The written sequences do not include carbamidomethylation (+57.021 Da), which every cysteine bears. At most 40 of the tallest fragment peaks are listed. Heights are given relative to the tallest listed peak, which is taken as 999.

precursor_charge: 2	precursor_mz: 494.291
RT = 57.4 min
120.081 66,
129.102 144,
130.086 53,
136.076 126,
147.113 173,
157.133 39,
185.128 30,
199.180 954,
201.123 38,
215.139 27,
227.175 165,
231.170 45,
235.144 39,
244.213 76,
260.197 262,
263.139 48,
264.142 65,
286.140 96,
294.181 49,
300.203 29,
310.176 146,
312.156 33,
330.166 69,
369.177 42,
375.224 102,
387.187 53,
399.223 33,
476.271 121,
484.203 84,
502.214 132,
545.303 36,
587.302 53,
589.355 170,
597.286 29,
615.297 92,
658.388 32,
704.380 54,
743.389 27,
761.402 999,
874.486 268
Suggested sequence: IIGDITDLK (confidence 99%)
Chemical formula: C44H78N10O15
Monoisotopic mass: 986.5648 Da
Bonds covered: 8 of 8
From protein: Actin, putative (EHI_008780, C4M0P2)
Position in protein: 346-354
Species: Entamoeba histolytica
Observed mass: 986.567 Da
Assignments: 147.113 is y1 | 260.197 is y2 | 375.224 is y3 | 476.271 is y4 | 589.355 is y5 | 704.380 is y6 | 761.402 is y7 | 874.486 is y8 | 227.175 is b2 | 399.223 is b4 | 129.102 is y1-H2O | 130.086 is y1-NH3 | 743.389 is y7-H2O | 199.180 is a2 | 215.139 is internal IT | 286.140 is internal IGD | 312.156 is internal DIT-H2O | 330.166 is internal DIT | 387.187 is internal GDIT

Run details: Biological source: Entamoeba histolytica HM-1:IMSS. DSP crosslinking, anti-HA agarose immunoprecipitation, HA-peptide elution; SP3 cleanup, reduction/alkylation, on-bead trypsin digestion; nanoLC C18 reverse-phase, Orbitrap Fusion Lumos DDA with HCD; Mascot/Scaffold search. Sample details: strain: HM-1:IMSS; material: trophozoites; genotype: empty vector (pEhEx-HA mock); treatment: DSP crosslinking; medium: BIS medium; extract: anti-HA co-immunoprecipitation eluate. Protein cleavage by trypsin. Spectra were acquired on Orbitrap Fusion Lumos.